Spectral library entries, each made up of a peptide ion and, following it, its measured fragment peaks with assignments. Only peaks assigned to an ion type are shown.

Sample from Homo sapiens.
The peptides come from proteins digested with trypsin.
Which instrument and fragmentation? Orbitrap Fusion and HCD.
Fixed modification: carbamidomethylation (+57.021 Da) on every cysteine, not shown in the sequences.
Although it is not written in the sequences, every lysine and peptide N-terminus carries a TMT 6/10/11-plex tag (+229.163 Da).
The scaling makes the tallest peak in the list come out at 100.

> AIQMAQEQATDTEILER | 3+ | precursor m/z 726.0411
101.071 18 imm(Q)
102.055 6 imm(E)
104.053 16 imm(M)
175.119 20 y1
200.103 13 int AQ
230.114 6 int QE-CO
230.170 15 tag ion
240.098 16 int QE-H2O
258.108 16 int QE
301.207 9 b1
304.161 9 y2
329.145 6 int AQE
414.291 22 b2
417.246 13 y3
530.329 15 y4
542.350 100 b3
645.396 9 a4
659.373 10 y5
673.391 88 b4
744.429 77 b5
760.418 44 y6
844.491 6 a6
872.487 45 b6
875.448 32 y7
958.481 5 y8-H2O
976.495 68 y8
1001.529 23 b7
1029.521 9 y9-H2O
1047.532 56 y9
1157.581 7 y10-H2O
1158.570 16 y10-NH3
1175.591 22 y10
1286.626 6 y11-H2O
1304.634 16 y11
Conf.: 0.99

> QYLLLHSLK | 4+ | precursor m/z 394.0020
101.071 6 imm(Q)
110.071 74 imm(H)
136.075 2 imm(Y)
199.180 13 int LL-CO
223.155 6 int LH-CO
225.098 12 int HS
227.175 8 int LL
230.170 17 tag ion
251.150 18 int LH
320.171 3 int LHS-H2O
338.182 5 int LHS
348.223 28 y4-H2O²⁺
357.229 42 y4²⁺
364.234 9 int LLH
376.275 57 y1
404.765 6 y5-H2O²⁺
413.771 8 y5²⁺
470.313 6 y6²⁺
477.322 5 int LLLH
489.359 36 y2
493.297 4 a2
504.265 45 b2-NH3
521.291 11 b2
558.380 8 y3-H2O
576.392 100 y3
617.349 13 b3-NH3
695.441 4 y4-H2O
713.452 18 y4
730.434 6 b4-NH3
826.533 2 y5
843.521 4 b5-NH3
Conf.: 0.99